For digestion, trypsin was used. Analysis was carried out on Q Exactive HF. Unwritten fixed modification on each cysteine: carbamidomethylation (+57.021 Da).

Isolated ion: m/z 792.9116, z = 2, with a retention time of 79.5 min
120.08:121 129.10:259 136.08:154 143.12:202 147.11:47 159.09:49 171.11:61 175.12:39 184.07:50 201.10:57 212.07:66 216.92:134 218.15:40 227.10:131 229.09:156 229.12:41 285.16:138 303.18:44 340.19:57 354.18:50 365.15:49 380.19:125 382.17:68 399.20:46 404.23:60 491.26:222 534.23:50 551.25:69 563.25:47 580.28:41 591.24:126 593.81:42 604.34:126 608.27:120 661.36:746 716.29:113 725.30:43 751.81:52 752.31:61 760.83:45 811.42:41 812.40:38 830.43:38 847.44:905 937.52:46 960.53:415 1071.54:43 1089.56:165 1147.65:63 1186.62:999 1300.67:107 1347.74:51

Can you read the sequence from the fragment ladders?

Given a precursor m/z of 792.9116 and a charge of 2+, the neutral mass equals 1583.809 Da.

Starting from water plus a proton (19.018), the y series reads from the C-terminus:
y1 175.12: +156.10 = R
y ion 303.18: +128.06 = tentatively Q, or A + G, order unknown
y ion 404.23: +101.05 = T
y ion 491.26: +87.03 = S
y ion 604.34: +113.08 = L/I
y ion 661.36: +57.02 = G
y ion 847.44: +186.08 = W
y ion 960.53: +113.09 = L/I
y ion 1089.56: +129.03 = E
y ion 1186.62: +97.06 = P
y ion 1300.67: +114.05 = N
Subtract the last y ion from the whole peptide (MH+): 284.15 = tentatively F + H, or Q + R, order unknown

For the b series, read from the N-terminus and start from a proton (1.007):
b2 171.11: +170.10 = tentatively A + V, or G + L/I, order unknown
b3 285.16: +114.05 = N
b4 399.20: +114.04 = N

The steps fix [170.10]NNPELWGLST[128.06]R, where a mass stands for residues that they leave open. Read L as L or I.

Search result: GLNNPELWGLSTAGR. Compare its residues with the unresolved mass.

Gap 170.10 -> GL (170.106)
Gap 128.06 -> AG (128.059)
Peptide mass: 1583.806 Da (calculated).

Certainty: 0.99
Annotated peaks: 143.12 [a2]; 159.09 [W immonium]; 171.11 [b2]; 175.12 [y1]; 201.10 [NN-CO internal]; 227.10 [PE internal]; 229.09 [NN internal]; 285.16 [b3]; 303.18 [y3]; 340.19 [PEL internal]; 382.17 [b4-NH3]; 399.20 [b4]; 404.23 [y4]; 491.26 [y5]; 593.81 [y11 2+]; 604.34 [y6]; 608.27 [b6-NH3]; 661.36 [y7]; 847.44 [y8]; 960.53 [y9]; 1089.56 [y10]; 1186.62 [y11]; 1300.67 [y12]